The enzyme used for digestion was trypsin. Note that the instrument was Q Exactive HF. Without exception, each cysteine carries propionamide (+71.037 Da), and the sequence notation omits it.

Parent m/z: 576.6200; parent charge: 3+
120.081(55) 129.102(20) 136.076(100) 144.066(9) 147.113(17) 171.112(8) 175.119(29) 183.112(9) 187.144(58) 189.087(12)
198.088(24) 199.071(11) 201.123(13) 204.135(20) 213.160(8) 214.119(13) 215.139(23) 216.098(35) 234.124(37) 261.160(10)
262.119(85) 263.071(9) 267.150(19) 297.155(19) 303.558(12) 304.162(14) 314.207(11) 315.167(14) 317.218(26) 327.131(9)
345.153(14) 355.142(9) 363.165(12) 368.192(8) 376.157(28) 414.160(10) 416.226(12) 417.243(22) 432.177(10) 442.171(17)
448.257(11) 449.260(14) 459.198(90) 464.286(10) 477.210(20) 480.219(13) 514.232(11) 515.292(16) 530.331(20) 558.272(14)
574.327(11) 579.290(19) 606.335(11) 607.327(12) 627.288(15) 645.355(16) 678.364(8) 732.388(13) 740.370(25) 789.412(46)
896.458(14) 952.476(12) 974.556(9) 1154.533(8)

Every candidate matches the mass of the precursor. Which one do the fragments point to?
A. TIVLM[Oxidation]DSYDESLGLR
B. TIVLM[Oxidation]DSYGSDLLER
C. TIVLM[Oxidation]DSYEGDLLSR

B, TIVLM[Oxidation]DSYGSDLLER.

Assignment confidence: secure
Identified fragments: y1 (175.119), y2 (304.162), y3 (417.243), y4 (530.331), y5 (645.355), y6 (732.388), y7 (789.412), y8 (952.476), y10 (1154.533), b2 (215.139), b3 (314.207), b5 (574.327), a2 (187.144), imm(Y) (136.076)